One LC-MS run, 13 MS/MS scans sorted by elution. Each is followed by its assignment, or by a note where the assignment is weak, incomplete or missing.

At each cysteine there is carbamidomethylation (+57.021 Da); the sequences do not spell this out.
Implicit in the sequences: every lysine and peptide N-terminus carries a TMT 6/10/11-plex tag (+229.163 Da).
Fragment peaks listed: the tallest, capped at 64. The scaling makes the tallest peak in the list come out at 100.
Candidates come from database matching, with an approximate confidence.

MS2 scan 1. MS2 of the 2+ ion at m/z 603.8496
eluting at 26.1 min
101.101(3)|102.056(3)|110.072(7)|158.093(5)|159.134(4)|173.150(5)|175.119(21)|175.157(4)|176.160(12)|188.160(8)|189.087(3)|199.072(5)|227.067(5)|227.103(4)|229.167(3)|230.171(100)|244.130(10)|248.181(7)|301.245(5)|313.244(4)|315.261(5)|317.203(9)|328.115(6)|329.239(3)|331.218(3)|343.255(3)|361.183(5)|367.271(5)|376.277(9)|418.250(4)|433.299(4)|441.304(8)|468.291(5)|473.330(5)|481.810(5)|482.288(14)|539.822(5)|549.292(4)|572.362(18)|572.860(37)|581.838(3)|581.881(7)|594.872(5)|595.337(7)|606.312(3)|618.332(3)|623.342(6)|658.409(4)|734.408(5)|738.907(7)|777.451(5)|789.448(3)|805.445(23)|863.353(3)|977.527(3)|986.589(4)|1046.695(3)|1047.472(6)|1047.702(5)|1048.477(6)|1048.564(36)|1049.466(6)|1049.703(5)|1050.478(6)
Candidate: STMGKPQ - 60%
Measured neutral mass: 1205.685 Da
Interpreted peaks: y_2 (244.130), y_4 (658.409), y_5 (789.448), b_1 (317.203), b_2 (418.250), b_3 (549.292), b_4 (606.312), b_5++ (482.288), y_2-NH3 (227.103), precursor-NH3++ (595.337), intact tag (230.171)

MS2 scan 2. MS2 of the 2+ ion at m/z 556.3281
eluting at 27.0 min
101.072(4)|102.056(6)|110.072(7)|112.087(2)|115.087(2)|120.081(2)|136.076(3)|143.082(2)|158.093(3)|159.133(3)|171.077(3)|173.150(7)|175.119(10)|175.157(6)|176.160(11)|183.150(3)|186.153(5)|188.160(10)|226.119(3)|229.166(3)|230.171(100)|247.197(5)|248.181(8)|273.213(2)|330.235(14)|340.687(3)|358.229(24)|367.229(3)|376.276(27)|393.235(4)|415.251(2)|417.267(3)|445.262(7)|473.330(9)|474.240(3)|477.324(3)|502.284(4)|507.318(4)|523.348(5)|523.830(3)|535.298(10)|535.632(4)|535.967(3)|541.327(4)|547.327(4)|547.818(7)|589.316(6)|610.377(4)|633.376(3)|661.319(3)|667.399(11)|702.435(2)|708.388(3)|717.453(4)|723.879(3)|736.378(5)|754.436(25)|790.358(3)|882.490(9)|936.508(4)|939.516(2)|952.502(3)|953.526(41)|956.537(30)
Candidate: GASGSFK - 98%
Modified residues: only the fixed ones | Monoisotopic mass: 1110.6439 Da | Explained intensity: 48% | Measured neutral mass: 1110.642 Da | Specificity: one end was not made by the enzyme
Interpreted peaks: y_1 (376.276), y_2 (523.348), y_3 (610.377), y_4 (667.399), y_5 (754.436), b_2 (358.229), b_3 (445.262), b_4 (502.284), b_5 (589.316), b_6 (736.378), a_2 (330.235), a_3 (417.267), a_6 (708.388), precursor-H2O++ (547.327), precursor-NH3++ (547.818), imm F (120.081), intact tag (230.171)

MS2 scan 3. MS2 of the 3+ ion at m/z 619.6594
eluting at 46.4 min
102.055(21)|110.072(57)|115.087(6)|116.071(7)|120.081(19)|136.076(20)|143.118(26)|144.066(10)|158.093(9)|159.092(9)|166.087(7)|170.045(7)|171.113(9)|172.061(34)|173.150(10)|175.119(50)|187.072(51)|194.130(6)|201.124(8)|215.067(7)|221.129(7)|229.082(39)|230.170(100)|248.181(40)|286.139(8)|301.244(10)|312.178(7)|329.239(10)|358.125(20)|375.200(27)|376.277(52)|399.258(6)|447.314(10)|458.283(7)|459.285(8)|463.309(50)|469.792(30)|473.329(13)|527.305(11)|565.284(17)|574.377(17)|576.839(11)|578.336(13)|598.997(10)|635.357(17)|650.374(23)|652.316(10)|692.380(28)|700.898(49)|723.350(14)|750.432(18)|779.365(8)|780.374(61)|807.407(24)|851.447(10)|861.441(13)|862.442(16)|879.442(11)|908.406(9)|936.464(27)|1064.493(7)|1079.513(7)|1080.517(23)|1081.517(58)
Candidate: GYDSAGVGIDGGN(deam)SK at M+1 - 90%
Modified residues: deamidation on N13 | Monoisotopic mass: 1854.9365 Da | Explained intensity: 35% | Measured neutral mass: 1855.956 Da (M+1 peak)
Interpreted peaks: y_1 (376.277), y_2 (463.309), y_3 (578.336), y_4 (635.357), y_5 (692.380), y_6 (807.407), b_3 (565.284), b_4 (652.316), b_5 (723.350), b_6 (780.374), b_7 (879.442), b_8 (936.464), a_7 (851.447), int(GID) (286.139), imm Y (136.076), intact tag (230.170)

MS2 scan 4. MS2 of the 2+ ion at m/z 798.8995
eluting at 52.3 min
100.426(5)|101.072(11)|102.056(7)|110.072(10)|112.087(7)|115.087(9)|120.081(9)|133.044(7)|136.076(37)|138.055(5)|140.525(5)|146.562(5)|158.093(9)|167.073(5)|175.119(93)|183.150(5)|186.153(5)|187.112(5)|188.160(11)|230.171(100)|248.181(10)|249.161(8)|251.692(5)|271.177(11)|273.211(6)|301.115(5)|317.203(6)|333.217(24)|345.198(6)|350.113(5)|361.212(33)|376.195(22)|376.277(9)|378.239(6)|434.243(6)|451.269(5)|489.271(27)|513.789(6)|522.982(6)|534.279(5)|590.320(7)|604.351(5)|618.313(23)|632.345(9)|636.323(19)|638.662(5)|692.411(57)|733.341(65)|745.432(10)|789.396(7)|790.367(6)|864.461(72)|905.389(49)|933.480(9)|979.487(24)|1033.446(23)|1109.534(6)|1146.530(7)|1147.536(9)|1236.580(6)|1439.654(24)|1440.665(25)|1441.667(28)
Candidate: MQEN(deam)GDQLYLR - 99%
Modified residues: deamidation on N4 | Monoisotopic mass: 1595.7816 Da | Explained intensity: 68% | Measured neutral mass: 1595.784 Da
Interpreted peaks: y_1 (175.119), y_3 (451.269), y_5 (692.411), y_7 (864.461), y_8 (979.487), y_10 (1236.580), b_1 (361.212), b_2 (489.271), b_3 (618.313), b_4 (733.341), b_5 (790.367), b_6 (905.389), b_7 (1033.446), b_8 (1146.530), y_1-NH3 (158.093), y_2-NH3 (271.177), y_3-NH3 (434.243), a_1 (333.217), a_3 (590.320), int(GDQ) (301.115), imm Q (101.072), imm E (102.056), imm R-NH3 (112.087), imm Y (136.076), intact tag (230.171), b_8 isotope (1147.536)

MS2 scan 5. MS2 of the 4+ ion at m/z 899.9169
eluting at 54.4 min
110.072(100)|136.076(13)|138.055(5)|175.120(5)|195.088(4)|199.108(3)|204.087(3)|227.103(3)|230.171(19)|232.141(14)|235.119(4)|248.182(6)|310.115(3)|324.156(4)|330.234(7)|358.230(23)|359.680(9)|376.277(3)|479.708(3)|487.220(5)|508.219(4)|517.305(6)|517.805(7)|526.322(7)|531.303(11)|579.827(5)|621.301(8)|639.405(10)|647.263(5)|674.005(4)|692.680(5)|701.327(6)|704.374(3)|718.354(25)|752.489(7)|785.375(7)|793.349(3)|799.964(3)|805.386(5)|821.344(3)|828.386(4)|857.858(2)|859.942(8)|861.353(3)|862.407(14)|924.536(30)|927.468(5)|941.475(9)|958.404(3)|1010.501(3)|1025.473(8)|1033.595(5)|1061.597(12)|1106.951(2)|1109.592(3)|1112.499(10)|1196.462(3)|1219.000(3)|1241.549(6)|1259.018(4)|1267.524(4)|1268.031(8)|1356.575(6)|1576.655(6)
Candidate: QPALLGDHPPEYGGGYHGYDESYGSPPYEGR at M+2 - 99%
Modified residues: only the fixed ones | Monoisotopic mass: 3593.6327 Da | Explained intensity: 85% | Measured neutral mass: 3595.638 Da (M+2 peak)
Interpreted peaks: y_1 (175.120), y_2 (232.141), y_5 (621.301), y_6 (718.354), y_6++ (359.680), y_7 (805.386), y_8 (862.407), y_9 (1025.473), y_10 (1112.499), y_11 (1241.549), y_12 (1356.575), y_14 (1576.655), y_22++ (1219.000), y_23++ (1267.524), b_1 (358.230), b_3 (526.322), b_4 (639.405), b_5 (752.489), b_7 (924.536), b_8 (1061.597), b_8++ (531.303), b_9++ (579.827), b_15++ (859.942), b_16++ (941.475), b_18+++ (692.680), b_20+++ (785.375), b_21+++ (828.386), y_6-NH3 (701.327), y_17-H2O++ (958.404), y_23-NH3++ (1259.018), a_1 (330.234), a_8 (1033.595), int(HG) (195.088), int(PE-CO) (199.108), int(PE) (227.103), int(HP) (235.119), int(GDH) (310.115), int(PPE) (324.156), int(PPEY) (487.220), imm H (110.072), imm Y (136.076), intact tag (230.171), y_23++ isotope (1268.031)

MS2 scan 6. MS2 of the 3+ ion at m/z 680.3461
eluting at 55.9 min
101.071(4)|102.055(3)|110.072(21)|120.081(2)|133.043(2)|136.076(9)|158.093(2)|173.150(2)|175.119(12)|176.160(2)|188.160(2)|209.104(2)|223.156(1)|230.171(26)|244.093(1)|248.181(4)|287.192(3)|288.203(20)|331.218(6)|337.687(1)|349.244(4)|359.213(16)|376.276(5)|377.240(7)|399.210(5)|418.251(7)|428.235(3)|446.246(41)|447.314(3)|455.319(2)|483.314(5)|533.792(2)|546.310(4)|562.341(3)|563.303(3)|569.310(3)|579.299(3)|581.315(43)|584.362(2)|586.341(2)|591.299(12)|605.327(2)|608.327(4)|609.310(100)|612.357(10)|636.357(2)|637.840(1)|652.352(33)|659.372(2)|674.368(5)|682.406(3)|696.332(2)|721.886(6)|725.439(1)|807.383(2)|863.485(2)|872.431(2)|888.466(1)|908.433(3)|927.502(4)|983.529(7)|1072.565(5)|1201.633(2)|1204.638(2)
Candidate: STQQVDQ(deam)LTSDLSTER at M+1 - 70% or STQQVDQLTSDLSTER at M+2 - 10%
A deamidated peptide is hard to tell from a heavier isotope of the unmodified one.
Measured neutral mass: 2038.016 Da (M+1 peak)
Interpreted peaks for the first candidate: y_1 (175.119), y_5 (605.327), y_7 (807.383), y_8 (908.433), b_2 (418.251), b_3 (546.310), b_4 (674.368), b_6 (888.466), y_1-NH3 (158.093), imm Q (101.071), imm E (102.055), intact tag (230.171)

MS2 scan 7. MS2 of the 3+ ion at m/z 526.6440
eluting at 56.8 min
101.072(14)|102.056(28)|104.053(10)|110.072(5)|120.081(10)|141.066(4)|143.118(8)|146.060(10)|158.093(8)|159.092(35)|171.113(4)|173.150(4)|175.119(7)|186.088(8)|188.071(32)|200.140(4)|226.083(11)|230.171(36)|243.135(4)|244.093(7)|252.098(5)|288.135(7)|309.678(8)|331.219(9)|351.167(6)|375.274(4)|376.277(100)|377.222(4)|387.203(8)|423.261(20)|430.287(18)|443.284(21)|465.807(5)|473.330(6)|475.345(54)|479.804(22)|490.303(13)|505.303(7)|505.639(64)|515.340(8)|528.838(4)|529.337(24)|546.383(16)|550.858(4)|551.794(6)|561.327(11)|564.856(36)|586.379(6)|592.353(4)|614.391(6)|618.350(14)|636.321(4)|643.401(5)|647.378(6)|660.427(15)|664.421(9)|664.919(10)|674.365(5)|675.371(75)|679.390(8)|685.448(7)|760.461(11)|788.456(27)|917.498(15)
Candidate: TVMGGLENAVK at M+1 - 99%
Modified residues: only the fixed ones | Monoisotopic mass: 1575.9060 Da | Explained intensity: 47% | Measured neutral mass: 1576.910 Da (M+1 peak)
Interpreted peaks: y_1 (376.277), y_2 (475.345), y_3 (546.383), y_4 (660.427), b_1 (331.219), b_2 (430.287), b_3 (561.327), b_4 (618.350), b_5 (675.371), b_6 (788.456), b_7 (917.498), y_4-NH3 (643.401), a_5 (647.378), a_6 (760.461), imm E (102.056), imm M (104.053), intact tag (230.171)

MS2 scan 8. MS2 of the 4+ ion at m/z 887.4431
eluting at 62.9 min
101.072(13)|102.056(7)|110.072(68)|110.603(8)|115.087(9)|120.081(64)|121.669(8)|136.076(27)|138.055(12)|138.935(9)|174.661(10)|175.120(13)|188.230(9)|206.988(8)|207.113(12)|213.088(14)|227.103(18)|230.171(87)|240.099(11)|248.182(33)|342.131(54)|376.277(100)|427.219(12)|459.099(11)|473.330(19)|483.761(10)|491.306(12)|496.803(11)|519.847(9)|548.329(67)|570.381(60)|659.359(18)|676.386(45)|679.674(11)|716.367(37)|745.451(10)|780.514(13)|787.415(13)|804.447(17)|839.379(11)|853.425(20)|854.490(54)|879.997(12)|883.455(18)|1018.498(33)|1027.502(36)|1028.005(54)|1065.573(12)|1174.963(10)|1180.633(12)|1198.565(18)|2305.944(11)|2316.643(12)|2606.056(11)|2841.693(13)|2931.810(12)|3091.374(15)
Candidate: EEEVHLVALHSYESSN(deam)PEDLSFQQGDK - 45% or EEEVHLVALHSYESSNPEDLSFQQGDK at M+1 - 40%
A deamidated peptide is hard to tell from a heavier isotope of the unmodified one.
Measured neutral mass: 3545.743 Da
Interpreted peaks for the first candidate: y_1 (376.277), y_2 (491.306), y_3 (548.329), y_4 (676.386), y_5 (804.447), b_4 (716.367), b_5 (853.425), b_5++ (427.219), b_6++ (483.761), b_7 (1065.573), b_13++ (883.455), b_16++ (1028.005), b_19++ (1198.565), y_4-NH3 (659.359), y_5-NH3 (787.415), int(N(deam)P) (213.088), int(PE) (227.103), int(N(deam)PE) (342.131), imm Q (101.072), imm E (102.056), imm H (110.072), imm F (120.081), imm Y (136.076), intact tag (230.171)

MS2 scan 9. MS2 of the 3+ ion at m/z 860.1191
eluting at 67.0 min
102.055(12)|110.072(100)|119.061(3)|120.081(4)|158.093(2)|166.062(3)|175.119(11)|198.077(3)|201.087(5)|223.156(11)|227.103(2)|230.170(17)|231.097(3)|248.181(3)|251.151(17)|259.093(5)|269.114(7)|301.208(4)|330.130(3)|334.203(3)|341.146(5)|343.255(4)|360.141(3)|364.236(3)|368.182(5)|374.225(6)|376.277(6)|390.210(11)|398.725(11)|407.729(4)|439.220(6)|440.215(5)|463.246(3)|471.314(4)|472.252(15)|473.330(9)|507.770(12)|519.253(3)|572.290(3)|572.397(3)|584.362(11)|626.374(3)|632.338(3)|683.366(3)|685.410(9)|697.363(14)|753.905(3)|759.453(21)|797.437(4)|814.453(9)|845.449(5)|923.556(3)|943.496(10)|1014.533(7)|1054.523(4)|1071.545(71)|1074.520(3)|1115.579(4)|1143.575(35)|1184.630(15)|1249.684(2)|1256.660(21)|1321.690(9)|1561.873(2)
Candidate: GSPLTEEAEIHLPENVIEGSAR at M+1 - 99%
Modified residues: only the fixed ones | Monoisotopic mass: 2576.3285 Da | Explained intensity: 74% | Measured neutral mass: 2577.335 Da (M+1 peak)
Interpreted peaks: y_1 (175.119), y_4 (390.210), y_5 (519.253), y_6 (632.338), y_8 (845.449), y_10 (1071.545), y_11 (1184.630), y_12 (1321.690), b_2 (374.225), b_4 (584.362), b_5 (685.410), b_6 (814.453), b_7 (943.496), b_8 (1014.533), b_9 (1143.575), b_10 (1256.660), b_11++ (697.363), b_12++ (753.905), y_1-NH3 (158.093), y_10-NH3 (1054.523), a_9 (1115.579), int(EA) (201.087), int(IH-CO) (223.156), int(PE) (227.103), int(TE) (231.097), int(IH) (251.151), int(EE) (259.093), int(EEA) (330.130), int(PEN) (341.146), int(TEE) (360.141), int(IHL) (364.236), int(PENV) (440.215), imm E (102.055), imm H (110.072), intact tag (230.170)

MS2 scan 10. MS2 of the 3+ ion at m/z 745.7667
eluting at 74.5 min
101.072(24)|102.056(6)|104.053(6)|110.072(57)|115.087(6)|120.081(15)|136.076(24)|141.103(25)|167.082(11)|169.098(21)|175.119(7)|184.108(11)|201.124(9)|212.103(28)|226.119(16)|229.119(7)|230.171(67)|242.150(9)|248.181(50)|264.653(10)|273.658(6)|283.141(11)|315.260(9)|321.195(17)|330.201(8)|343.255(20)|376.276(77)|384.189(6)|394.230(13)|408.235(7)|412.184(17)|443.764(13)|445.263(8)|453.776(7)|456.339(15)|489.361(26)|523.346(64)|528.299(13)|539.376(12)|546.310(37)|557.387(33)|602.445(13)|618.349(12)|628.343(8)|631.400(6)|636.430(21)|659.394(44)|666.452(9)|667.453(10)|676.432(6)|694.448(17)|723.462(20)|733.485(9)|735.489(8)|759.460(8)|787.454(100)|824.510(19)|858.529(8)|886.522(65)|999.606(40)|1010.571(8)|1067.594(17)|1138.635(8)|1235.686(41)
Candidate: NTTIQVLPAGGETSLFK at M+1 - 99%
Modified residues: only the fixed ones | Monoisotopic mass: 2233.2724 Da | Explained intensity: 63% | Measured neutral mass: 2234.278 Da (M+1 peak)
Interpreted peaks: y_1 (376.276), y_2 (523.346), y_3 (636.430), y_4 (723.462), y_5 (824.510), y_7 (1010.571), y_8 (1067.594), y_9 (1138.635), y_10 (1235.686), y_10++ (618.349), b_2 (445.263), b_3 (546.310), b_4 (659.394), b_5 (787.454), b_6 (886.522), b_7 (999.606), b_3-H2O (528.299), a_4 (631.400), a_5 (759.460), a_6 (858.529), int(PA-CO) (141.103), int(PA) (169.098), int(SL) (201.124), int(PAG) (226.119), int(IQ) (242.150), int(PAGG) (283.141), int(PAGGE) (412.184), imm Q (101.072), imm E (102.056), imm F (120.081), intact tag (230.171)

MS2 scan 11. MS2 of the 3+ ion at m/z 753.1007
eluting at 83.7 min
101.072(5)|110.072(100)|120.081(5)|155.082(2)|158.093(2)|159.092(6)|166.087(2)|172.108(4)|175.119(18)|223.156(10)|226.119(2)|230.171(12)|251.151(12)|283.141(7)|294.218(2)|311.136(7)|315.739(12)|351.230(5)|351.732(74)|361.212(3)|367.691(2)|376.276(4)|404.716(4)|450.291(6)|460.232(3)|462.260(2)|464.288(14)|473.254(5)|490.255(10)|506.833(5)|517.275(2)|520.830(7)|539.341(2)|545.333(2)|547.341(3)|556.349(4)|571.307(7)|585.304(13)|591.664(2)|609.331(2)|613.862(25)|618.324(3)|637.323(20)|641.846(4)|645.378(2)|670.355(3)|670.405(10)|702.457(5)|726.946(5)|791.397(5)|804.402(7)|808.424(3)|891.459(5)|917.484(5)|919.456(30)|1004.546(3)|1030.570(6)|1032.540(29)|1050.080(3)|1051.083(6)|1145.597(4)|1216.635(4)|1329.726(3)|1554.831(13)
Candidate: KDPQLADLIWQSLDR at M+1 - 99%
Modified residues: only the fixed ones | Monoisotopic mass: 2255.2680 Da | Explained intensity: 40% | Measured neutral mass: 2256.280 Da (M+1 peak)
Interpreted peaks: y_1 (175.119), y_5 (618.324), y_6 (804.402), y_7 (917.484), y_8 (1030.570), y_9 (1145.597), y_10 (1216.635), y_11 (1329.726), y_13 (1554.831), b_1++ (294.218), b_2 (702.457), b_2++ (351.732), b_4++ (464.288), b_5++ (520.830), b_6++ (556.349), b_7++ (613.862), b_8++ (670.405), b_9++ (726.946), y_1-NH3 (158.093), b_6-H2O++ (547.341), imm Q (101.072), imm W (159.092), intact tag (230.171)

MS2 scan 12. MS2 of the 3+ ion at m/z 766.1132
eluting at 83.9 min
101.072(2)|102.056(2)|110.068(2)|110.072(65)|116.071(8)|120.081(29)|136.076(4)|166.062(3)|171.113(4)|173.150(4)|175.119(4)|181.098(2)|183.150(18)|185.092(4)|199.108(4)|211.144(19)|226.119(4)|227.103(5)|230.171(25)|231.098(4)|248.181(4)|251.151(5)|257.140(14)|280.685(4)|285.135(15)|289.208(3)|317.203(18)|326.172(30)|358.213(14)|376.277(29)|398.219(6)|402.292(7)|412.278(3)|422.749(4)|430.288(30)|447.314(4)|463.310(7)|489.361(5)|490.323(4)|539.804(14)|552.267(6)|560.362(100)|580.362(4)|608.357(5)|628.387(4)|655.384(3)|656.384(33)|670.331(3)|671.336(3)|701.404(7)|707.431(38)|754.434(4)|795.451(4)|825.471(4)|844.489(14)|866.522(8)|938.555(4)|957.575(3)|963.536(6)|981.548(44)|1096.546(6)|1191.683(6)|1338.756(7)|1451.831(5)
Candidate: SIPEPLDPLFIHFPSK at M+1 - 99%
Modified residues: only the fixed ones | Monoisotopic mass: 2294.3080 Da | Explained intensity: 85% | Measured neutral mass: 2295.318 Da (M+1 peak)
Interpreted peaks: y_1 (376.277), y_2 (463.310), y_3 (560.362), y_3++ (280.685), y_4 (707.431), y_5 (844.489), y_5++ (422.749), y_6 (957.575), b_1 (317.203), b_2 (430.288), b_4 (656.384), b_6 (866.522), b_7 (981.548), b_9 (1191.683), b_10 (1338.756), b_11 (1451.831), b_2-H2O (412.278), b_7-H2O (963.536), a_1 (289.208), a_2 (402.292), a_4 (628.387), int(IP-CO) (183.150), int(PS) (185.092), int(PE-CO) (199.108), int(IP) (211.144), int(PE) (227.103), int(IH) (251.151), int(HF-CO) (257.140), int(HF) (285.135), int(PLD) (326.172), int(PLF) (358.213), int(FIH) (398.219), int(PEPLD) (552.267), int(PLFIH) (608.357), imm E (102.056), imm H (110.072), imm F (120.081), intact tag (230.171)

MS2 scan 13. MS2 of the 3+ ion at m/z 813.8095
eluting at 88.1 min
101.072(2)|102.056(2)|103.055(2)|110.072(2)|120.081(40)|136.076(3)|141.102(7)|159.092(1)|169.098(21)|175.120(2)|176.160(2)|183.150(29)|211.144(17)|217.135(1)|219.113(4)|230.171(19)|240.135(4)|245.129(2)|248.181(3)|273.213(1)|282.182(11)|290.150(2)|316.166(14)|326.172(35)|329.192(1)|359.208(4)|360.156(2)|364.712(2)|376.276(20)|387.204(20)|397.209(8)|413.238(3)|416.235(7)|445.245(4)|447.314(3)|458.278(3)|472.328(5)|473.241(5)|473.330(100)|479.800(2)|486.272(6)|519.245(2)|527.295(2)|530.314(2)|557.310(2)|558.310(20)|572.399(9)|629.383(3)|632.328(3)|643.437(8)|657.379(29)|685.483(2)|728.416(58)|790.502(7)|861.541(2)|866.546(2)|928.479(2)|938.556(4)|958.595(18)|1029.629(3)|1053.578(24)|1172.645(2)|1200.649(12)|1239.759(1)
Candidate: ADAAVAPIDFPIAPAFAVPK - 99%
Modified residues: only the fixed ones | Monoisotopic mass: 2438.3979 Da | Explained intensity: 91% | Measured neutral mass: 2438.407 Da | Specificity: one end was not made by the enzyme
Interpreted peaks: y_1 (376.276), y_2 (473.330), y_3 (572.399), y_4 (643.437), y_5 (790.502), y_6 (861.541), y_7 (958.595), y_7++ (479.800), y_8 (1029.629), y_10 (1239.759), b_2 (416.235), b_4 (558.310), b_5 (657.379), b_6 (728.416), b_8 (938.556), b_9 (1053.578), b_10 (1200.649), a_1 (273.213), a_4 (530.314), a_5 (629.383), int(AP-CO) (141.102), int(AP) (169.098), int(PI-CO) (183.150), int(PI) (211.144), int(FP-CO) (217.135), int(AF) (219.113), int(APA) (240.135), int(FP) (245.129), int(API) (282.182), int(AFA) (290.150), int(PAF) (316.166), int(PID) (326.172), int(DFP) (360.156), int(APAF) (387.204), int(APID) (397.209), int(PIDF) (473.241), int(PAFAV) (486.272), imm F (120.081), intact tag (230.171)

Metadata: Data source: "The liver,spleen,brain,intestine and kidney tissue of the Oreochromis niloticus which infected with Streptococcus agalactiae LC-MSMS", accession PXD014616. In terms of species, the sample is from Oreochromis niloticus niloticus. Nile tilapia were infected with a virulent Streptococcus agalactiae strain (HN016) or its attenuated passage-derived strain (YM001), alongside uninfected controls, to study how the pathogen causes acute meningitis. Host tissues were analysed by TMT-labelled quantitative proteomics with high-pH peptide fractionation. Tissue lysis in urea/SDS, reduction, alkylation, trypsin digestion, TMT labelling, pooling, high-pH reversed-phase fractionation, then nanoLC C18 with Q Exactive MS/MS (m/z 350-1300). The digestion used trypsin. Data were collected with HCD fragmentation on Q Exactive.